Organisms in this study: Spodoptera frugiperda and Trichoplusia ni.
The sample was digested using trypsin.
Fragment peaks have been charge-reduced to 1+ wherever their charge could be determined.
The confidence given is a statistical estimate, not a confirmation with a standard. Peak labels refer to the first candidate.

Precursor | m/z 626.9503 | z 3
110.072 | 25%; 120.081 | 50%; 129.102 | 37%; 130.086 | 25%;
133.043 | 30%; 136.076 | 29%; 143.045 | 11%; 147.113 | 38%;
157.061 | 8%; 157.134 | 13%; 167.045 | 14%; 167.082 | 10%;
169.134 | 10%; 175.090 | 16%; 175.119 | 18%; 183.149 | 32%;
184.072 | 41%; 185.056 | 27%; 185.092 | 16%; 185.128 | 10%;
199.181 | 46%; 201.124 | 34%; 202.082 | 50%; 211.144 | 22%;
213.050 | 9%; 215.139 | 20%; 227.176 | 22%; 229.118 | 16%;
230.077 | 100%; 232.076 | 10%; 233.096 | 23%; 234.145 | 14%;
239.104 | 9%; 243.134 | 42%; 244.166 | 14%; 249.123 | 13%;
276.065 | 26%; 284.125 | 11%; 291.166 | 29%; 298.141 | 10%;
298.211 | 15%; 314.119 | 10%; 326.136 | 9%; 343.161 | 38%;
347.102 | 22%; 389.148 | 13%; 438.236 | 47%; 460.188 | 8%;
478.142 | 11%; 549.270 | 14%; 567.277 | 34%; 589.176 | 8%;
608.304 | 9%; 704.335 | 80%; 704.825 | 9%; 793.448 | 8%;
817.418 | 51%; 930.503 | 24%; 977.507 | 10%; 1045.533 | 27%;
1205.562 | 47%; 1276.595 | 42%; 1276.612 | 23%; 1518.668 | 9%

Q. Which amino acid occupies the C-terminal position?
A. Lysine (K).

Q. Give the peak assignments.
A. y1 (147.113); y2 (234.145); y3 (291.166); y4 (438.236); y5 (567.277); y6 (704.335); y7 (817.418); y8 (930.503); y9 (1045.533); y10 (1205.562); y11 (1276.595); b2 (230.077); b3 (343.161); y1-H2O (129.102); y1-NH3 (130.086); y5-H2O (549.270); y13-H2O (1518.668); b2-NH3 (213.050); b3-NH3 (326.136); a2 (202.082); IL-CO internal (199.181); DL-CO internal (201.124); LE-CO internal (215.139); IL internal (227.176); DL internal (229.118); AC[+57.0215] internal (232.076); LE internal (243.134); C[+57.0215]D internal (276.065); AC[+57.0215]D internal (347.102); C[+57.0215]DI internal (389.148); AC[+57.0215]DI internal (460.188); MAC[+57.0215]D internal (478.142); imm. H (110.072); imm. F (120.081); imm. C(cam) (133.043)

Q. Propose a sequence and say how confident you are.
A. NDLEMAC[+57.0215]DILHEFGSK
Confidence: 0.99

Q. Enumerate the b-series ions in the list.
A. b2 and b3.

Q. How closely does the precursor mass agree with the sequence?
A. The theoretical m/z is 626.9502, which gives an error of +0.2 ppm.